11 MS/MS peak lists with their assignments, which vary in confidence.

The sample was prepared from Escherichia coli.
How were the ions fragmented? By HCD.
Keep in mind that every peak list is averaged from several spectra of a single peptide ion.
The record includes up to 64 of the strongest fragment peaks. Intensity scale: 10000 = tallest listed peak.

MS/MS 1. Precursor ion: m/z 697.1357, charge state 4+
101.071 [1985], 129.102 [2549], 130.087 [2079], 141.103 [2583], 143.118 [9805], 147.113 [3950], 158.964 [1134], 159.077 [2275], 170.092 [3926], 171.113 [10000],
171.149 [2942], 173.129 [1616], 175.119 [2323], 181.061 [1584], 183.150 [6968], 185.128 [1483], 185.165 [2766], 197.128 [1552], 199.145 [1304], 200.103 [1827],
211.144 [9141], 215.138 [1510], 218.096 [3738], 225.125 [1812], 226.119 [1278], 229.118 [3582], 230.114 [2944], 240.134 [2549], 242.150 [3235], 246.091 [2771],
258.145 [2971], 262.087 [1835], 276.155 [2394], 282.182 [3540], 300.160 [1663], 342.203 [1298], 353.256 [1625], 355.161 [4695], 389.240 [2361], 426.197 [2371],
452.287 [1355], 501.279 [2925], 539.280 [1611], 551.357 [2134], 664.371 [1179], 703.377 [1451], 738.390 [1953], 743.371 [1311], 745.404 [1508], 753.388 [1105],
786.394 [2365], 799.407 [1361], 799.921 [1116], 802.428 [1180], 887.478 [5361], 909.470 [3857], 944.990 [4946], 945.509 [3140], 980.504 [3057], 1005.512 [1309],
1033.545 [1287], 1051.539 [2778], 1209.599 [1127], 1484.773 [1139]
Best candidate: AVAPLVPAADALVLDSTTLSIEQVIEK with a sodium ion in place of a proton (+21.982 Da) (unlocalised) - about even
Peak identities: 171.113 -> b2, 242.150 -> b3, 452.287 -> b5, 551.357 -> b6, 143.118 -> a2, 101.071 -> Q immonium

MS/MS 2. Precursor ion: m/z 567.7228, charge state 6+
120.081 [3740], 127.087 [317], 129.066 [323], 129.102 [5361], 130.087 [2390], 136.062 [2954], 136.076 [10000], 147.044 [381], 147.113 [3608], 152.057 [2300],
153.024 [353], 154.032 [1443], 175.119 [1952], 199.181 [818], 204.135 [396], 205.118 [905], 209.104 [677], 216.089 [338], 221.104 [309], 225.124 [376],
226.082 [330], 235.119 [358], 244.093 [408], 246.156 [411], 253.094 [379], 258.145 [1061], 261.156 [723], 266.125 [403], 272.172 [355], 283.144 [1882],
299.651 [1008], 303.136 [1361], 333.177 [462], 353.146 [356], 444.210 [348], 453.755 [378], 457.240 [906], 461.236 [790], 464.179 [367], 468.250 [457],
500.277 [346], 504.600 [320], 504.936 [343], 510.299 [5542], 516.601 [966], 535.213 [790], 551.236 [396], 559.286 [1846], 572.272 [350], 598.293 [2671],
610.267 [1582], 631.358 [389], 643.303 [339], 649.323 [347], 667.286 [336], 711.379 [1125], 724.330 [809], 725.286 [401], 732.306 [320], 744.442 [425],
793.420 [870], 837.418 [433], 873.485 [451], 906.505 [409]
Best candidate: unassigned

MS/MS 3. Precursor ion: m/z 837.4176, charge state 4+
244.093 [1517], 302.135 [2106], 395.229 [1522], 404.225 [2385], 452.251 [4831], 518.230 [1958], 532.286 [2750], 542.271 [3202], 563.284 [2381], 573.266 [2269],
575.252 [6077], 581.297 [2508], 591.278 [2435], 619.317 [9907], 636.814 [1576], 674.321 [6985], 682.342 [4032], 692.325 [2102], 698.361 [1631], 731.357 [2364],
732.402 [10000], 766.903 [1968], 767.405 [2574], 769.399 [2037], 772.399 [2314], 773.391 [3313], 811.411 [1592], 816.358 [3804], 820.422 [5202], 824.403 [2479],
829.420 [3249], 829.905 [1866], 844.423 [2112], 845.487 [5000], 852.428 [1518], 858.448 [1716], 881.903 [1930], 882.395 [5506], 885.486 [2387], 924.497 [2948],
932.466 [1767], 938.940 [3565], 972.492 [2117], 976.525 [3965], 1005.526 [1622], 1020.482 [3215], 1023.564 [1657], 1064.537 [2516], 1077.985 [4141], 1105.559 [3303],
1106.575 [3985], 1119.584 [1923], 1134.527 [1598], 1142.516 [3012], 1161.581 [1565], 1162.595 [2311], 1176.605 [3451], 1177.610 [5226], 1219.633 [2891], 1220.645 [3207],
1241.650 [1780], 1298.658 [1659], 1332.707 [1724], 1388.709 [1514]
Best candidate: WTVNLDMPSLSLRGESAPTTAFGAAVVGGDNGR - highly likely
Bond coverage: 7 of 32 | Order not shown by the fragments: W1-E15, S16-F22, G23-A24, G29-R33
Peak identities: 518.230 -> y5, 575.252 -> y6, 674.321 -> y7, 773.391 -> y8, 844.423 -> y9, 972.492 -> y11, 824.403 -> y18^2+, 1105.559 -> b21-18^2+

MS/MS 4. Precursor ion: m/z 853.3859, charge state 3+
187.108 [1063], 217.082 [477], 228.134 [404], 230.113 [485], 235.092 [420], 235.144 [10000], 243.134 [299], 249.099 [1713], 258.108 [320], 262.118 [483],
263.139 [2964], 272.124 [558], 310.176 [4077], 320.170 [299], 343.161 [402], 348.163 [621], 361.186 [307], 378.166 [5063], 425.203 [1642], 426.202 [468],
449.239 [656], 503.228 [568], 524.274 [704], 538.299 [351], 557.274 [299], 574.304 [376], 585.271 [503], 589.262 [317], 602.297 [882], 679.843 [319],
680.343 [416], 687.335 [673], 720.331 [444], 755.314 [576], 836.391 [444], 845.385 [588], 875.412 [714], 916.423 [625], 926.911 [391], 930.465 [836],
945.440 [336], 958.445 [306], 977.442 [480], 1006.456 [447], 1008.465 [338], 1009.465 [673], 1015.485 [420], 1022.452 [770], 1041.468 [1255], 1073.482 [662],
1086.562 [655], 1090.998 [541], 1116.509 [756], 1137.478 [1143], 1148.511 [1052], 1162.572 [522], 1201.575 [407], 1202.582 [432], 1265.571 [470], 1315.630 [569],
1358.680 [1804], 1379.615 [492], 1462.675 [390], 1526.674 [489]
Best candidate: YVDVGATYYFNKN(deam)M(ox)STYVDYK - almost certain
Bond coverage: 16 of 20 | Order not shown by the fragments: Y1-V2, G5-A6, S15-T16, Y20-K21
Peak identities: 310.176 -> y2, 425.203 -> y3, 524.274 -> y4, 687.335 -> y5, 875.412 -> y7, 1022.452 -> y8, 1137.478 -> y9, 1265.571 -> y10, 1379.615 -> y11, 1526.674 -> y12, 845.385 -> y13^2+, 926.911 -> y14^2+, 977.442 -> y15^2+, 1041.468 -> y17^2+, 1090.998 -> y18^2+, 1148.511 -> y19^2+, 263.139 -> b2, 378.166 -> b3, 958.445 -> y8-64, 1073.482 -> y9-64, 1201.575 -> y10-64, 1315.630 -> y11-64, 1462.675 -> y12-64, 945.440 -> y15-64^2+, 1009.465 -> y17-64^2+, 1116.509 -> y19-64^2+, 235.144 -> a2, 228.134 -> internal VGA, 230.113 -> internal GAT, 262.118 -> internal FN, 272.124 -> internal DVG, 343.161 -> internal DVGA, 426.202 -> y3 13C, 1202.582 -> y10-64 13C

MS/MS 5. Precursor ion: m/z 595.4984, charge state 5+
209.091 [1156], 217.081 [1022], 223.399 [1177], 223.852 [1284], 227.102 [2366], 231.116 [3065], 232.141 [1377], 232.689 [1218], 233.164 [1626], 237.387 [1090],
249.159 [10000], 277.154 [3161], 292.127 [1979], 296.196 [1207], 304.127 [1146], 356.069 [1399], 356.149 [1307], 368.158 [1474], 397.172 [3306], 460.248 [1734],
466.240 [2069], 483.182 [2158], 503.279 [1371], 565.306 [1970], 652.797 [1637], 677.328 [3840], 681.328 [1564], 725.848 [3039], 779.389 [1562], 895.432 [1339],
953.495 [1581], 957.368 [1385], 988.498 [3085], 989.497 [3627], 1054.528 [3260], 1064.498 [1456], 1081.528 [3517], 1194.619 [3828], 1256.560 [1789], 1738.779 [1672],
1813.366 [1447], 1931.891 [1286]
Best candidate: YLFIDRDGTLISEPPSDFQVDRFDK - highly likely
Bond coverage: 8 of 24 | Order not shown by the fragments: Y1-L2, F3-T9, I11-E13, P15-D17, F18-Q19, V20-D21, R22-K25
Peak identities: 565.306 -> y4, 779.389 -> y6, 1054.528 -> y8, 677.328 -> y11^2+, 725.848 -> y12^2+, 277.154 -> b2, 1081.528 -> b9, 1194.619 -> b10, 988.498 -> y17-18^2+, 1064.498 -> b9-17, 249.159 -> a2, 209.091 -> internal EP-18, 217.081 -> internal SE, 227.102 -> internal EP, 397.172 -> internal PPSD

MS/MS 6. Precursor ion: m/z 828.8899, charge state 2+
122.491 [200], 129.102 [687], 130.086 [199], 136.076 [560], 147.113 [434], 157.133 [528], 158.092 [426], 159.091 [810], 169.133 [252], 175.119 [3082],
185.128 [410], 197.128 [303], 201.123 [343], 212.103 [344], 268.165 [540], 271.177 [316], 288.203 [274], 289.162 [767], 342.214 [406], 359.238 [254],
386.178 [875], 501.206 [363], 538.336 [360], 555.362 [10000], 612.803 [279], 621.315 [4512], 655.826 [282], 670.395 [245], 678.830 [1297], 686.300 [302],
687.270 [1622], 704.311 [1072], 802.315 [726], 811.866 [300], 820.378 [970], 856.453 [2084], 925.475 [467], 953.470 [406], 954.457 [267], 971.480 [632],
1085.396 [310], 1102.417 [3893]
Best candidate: WNN(deam)NRN(deam)GEDPVAIR - highly likely
Bond coverage: 9 of 13 | Order not shown by the fragments: W1-N2, N4-R5, G7-E8, P10-V11
Peak identities: 175.119 -> y1, 288.203 -> y2, 359.238 -> y3, 555.362 -> y5, 670.395 -> y6, 856.453 -> y8, 971.480 -> y9, 621.315 -> y11^2+, 678.830 -> y12^2+, 686.300 -> b5, 1102.417 -> b9, 158.092 -> y1-17, 271.177 -> y2-17, 342.214 -> y3-17, 538.336 -> y5-17, 953.470 -> y9-18, 954.457 -> y9-17, 612.803 -> y11-17^2+, 1085.396 -> b9-17, 820.378 -> precursor-17^2+, 157.133 -> internal AI-28, 169.133 -> internal PV-28, 185.128 -> internal AI, 197.128 -> internal PV, 268.165 -> internal PVA, 386.178 -> internal N(deam)NR, 501.206 -> internal N(deam)NRN(deam), 159.091 -> W immonium

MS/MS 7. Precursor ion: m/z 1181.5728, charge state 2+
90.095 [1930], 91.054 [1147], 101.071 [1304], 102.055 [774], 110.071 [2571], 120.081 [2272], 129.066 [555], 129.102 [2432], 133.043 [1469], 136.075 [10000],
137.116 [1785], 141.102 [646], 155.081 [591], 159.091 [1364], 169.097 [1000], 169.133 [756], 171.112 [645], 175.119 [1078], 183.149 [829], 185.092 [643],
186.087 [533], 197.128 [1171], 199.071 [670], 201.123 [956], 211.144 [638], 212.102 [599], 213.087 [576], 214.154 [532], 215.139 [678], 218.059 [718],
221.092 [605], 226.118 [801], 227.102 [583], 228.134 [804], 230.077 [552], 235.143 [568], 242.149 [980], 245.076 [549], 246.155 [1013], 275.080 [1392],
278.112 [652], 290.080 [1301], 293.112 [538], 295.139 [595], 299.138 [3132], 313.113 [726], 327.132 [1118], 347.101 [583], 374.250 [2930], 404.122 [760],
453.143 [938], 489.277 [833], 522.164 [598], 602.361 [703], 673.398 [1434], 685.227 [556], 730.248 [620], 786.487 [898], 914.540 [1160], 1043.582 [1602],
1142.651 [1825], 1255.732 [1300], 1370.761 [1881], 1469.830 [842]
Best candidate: YYGGC(cam)EYVDIVEQLAIDRAK - almost certain
Bond coverage: 13 of 19 | Order not shown by the fragments: G3-E6, R18-K20
Peak identities: 374.250 -> y3, 489.277 -> y4, 602.361 -> y5, 673.398 -> y6, 786.487 -> y7, 914.540 -> y8, 1043.582 -> y9, 1142.651 -> y10, 1255.732 -> y11, 1370.761 -> y12, 1469.830 -> y13, 327.132 -> b2, 730.248 -> b6, 129.102 -> y1-18, 201.123 -> y2-17, 299.138 -> a2, 214.154 -> internal QL-28, 218.059 -> internal GC(cam), 221.092 -> internal YG, 242.149 -> internal QL, 275.080 -> internal GGC(cam), 278.112 -> internal YGG, 290.080 -> internal C(cam)E, 293.112 -> internal EY, 347.101 -> internal GC(cam)E, 404.122 -> internal GGC(cam)E, 453.143 -> internal C(cam)EY, 101.071 -> Q immonium, 102.055 -> E immonium, 133.043 -> C(cam) immonium, 136.075 -> Y immonium

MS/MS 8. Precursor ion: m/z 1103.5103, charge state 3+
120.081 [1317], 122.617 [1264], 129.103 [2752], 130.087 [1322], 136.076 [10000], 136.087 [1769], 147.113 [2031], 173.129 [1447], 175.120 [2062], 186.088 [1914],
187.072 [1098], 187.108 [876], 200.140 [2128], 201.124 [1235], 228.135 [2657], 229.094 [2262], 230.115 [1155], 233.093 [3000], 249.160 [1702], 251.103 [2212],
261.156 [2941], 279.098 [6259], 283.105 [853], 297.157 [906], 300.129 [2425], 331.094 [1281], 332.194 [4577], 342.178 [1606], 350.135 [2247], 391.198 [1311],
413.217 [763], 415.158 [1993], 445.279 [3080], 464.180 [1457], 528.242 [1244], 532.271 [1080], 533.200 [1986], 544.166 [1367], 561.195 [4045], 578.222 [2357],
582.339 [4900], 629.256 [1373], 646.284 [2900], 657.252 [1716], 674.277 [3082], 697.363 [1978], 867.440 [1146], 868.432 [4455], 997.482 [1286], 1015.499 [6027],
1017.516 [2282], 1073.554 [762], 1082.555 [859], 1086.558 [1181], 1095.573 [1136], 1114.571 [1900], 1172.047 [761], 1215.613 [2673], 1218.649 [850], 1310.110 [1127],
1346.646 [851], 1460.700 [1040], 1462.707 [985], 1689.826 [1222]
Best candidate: YDANNIYLATTYSETQNMTVFGNN(deam)HIANK - highly likely / YDANNIYLATTYSETQNMTVFGN(deam)NHIANK - less likely
Too few site-determining ions to place the modification firmly.
Bond coverage: 17 of 28 | Order not shown by the fragments: Y1-D2, I6-E14, T15-Q16, G22-N23
Peak identities for the leading candidate: 147.113 -> y1, 261.156 -> y2, 332.194 -> y3, 445.279 -> y4, 582.339 -> y5, 697.363 -> y6, 868.432 -> y8, 1015.499 -> y9, 1114.571 -> y10, 1215.613 -> y11, 1346.646 -> y12, 1460.700 -> y13, 1689.826 -> y15, 279.098 -> b2, 350.135 -> b3, 464.180 -> b4, 578.222 -> b5, 129.103 -> y1-18, 130.087 -> y1-17, 561.195 -> b5-17, 674.277 -> b6-17, 251.103 -> a2, 173.129 -> internal TV-28, 186.088 -> internal AN, 187.072 -> internal DA, 200.140 -> internal NI-28, 201.124 -> internal TV, 228.135 -> internal NI, 229.094 -> internal NN, 230.115 -> internal TQ, 233.093 -> internal MT, 300.129 -> internal ANN, 342.178 -> internal NNI, 391.198 -> internal NIY, 413.217 -> internal ANNI, 415.158 -> internal DANN, 120.081 -> F immonium, 136.076 -> Y immonium

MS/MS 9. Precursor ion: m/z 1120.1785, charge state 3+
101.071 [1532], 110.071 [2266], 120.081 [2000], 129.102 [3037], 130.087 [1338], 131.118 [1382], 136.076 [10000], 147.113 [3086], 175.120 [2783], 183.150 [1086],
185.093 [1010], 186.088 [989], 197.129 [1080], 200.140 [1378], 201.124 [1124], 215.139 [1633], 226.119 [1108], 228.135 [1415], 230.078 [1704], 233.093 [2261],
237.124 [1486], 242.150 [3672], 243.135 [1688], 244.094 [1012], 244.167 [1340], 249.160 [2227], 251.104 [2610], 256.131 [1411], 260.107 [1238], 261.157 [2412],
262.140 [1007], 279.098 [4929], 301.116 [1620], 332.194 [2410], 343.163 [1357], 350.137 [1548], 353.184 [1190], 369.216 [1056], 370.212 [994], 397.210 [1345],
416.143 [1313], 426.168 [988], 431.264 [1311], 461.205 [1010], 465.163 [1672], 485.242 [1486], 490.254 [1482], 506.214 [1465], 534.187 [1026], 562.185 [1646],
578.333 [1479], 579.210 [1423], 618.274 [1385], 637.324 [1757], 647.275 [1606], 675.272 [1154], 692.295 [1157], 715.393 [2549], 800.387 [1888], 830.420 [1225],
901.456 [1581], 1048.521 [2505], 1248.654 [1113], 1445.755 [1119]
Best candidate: YDAN(deam)NIYLATTYSETQNM(ox)TVFADHFVANK - highly likely / YDANN(deam)IYLATTYSETQNM(ox)TVFADHFVANK - less likely
Too few site-determining ions to place the modification firmly.
Bond coverage: 15 of 28 | Order not shown by the fragments: Y1-D2, Y7-M18, T19-V20
Peak identities for the leading candidate: 147.113 -> y1, 261.157 -> y2, 332.194 -> y3, 431.264 -> y4, 578.333 -> y5, 715.393 -> y6, 830.420 -> y7, 901.456 -> y8, 1048.521 -> y9, 1248.654 -> y11, 279.098 -> b2, 350.137 -> b3, 465.163 -> b4, 579.210 -> b5, 692.295 -> b6, 129.102 -> y1-18, 130.087 -> y1-17, 562.185 -> b5-17, 675.272 -> b6-17, 251.104 -> a2, 186.088 -> internal AN, 200.140 -> internal NI-28, 201.124 -> internal TV, 228.135 -> internal NI, 230.078 -> internal N(deam)N, 301.116 -> internal AN(deam)N, 343.163 -> internal N(deam)NI, 416.143 -> internal DAN(deam)N, 101.071 -> Q immonium, 110.071 -> H immonium, 120.081 -> F immonium, 136.076 -> Y immonium

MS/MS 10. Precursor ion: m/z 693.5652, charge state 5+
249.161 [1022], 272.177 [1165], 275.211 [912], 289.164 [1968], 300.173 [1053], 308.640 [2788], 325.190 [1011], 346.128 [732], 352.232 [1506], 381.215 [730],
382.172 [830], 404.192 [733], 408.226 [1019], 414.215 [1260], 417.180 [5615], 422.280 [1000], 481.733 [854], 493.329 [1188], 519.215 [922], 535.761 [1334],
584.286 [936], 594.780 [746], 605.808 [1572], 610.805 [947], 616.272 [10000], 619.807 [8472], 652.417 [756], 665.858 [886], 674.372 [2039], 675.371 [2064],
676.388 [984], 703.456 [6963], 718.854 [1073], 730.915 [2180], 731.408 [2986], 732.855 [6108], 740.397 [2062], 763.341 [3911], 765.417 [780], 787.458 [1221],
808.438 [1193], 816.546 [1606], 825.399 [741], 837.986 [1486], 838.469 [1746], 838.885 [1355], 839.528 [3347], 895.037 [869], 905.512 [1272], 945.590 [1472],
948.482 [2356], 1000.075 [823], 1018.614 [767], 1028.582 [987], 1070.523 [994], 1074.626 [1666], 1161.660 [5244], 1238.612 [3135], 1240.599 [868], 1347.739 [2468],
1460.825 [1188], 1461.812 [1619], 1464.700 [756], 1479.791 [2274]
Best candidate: YLHTLHTM(ox)GPAPEPN(deam)LTILWSEELPIAFKK - almost certain
Bond coverage: 18 of 29 | Order not shown by the fragments: Y1-H3, T4-H6, T7-G9, P12-E13, P14-N15, P25-A27
Peak identities: 275.211 -> y2, 422.280 -> y3, 703.456 -> y6, 352.232 -> y6^2+, 816.546 -> y7, 945.590 -> y8, 1074.626 -> y9, 1161.660 -> y10, 1347.739 -> y11, 674.372 -> y11^2+, 1460.825 -> y12, 730.915 -> y12^2+, 787.458 -> y13^2+, 837.986 -> y14^2+, 414.215 -> b3, 765.417 -> b6, 1070.523 -> b9, 535.761 -> b9^2+, 584.286 -> b10^2+, 1238.612 -> b11, 619.807 -> b11^2+, 1464.700 -> b13, 732.855 -> b13^2+, 838.885 -> b15^2+, 665.858 -> y11-17^2+, 610.805 -> b11-18^2+, 249.161 -> a2, 272.177 -> internal LW-28, 300.173 -> internal LW, 346.128 -> internal SEE, 731.408 -> y12^2+ 13C, 1461.812 -> y12 13C

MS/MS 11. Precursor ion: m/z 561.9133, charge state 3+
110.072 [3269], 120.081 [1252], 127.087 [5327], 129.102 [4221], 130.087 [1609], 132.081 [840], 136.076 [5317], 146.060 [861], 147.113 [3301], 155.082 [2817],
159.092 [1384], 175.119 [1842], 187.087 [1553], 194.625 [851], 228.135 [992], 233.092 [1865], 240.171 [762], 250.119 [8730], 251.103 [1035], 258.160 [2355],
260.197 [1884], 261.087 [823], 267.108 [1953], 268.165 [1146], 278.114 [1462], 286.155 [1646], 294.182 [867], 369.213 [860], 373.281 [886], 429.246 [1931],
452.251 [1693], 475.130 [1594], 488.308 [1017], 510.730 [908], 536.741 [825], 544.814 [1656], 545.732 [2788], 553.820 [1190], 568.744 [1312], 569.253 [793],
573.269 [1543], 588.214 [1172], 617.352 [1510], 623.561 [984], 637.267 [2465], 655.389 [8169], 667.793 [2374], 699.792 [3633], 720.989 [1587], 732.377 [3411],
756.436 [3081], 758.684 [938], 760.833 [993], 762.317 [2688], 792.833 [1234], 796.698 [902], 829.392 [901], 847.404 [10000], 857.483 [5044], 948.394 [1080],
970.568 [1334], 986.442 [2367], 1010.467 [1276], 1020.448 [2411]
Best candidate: VWFDNRNDPDM(ox)MK - about even / VWFDNRNDPDMM(ox)K - about even
Too few site-determining ions to place the modification firmly.
Peak identities for the leading candidate: 147.113 -> y1, 637.267 -> y5, 568.744 -> y9^2+, 699.792 -> y11^2+, 792.833 -> y12^2+, 286.155 -> b2, 129.102 -> y1-18, 130.087 -> y1-17, 573.269 -> y5-64, 536.741 -> y9-64^2+, 667.793 -> y11-64^2+, 760.833 -> y12-64^2+, 258.160 -> a2, 120.081 -> F immonium, 159.092 -> W immonium, 569.253 -> y9^2+ 13C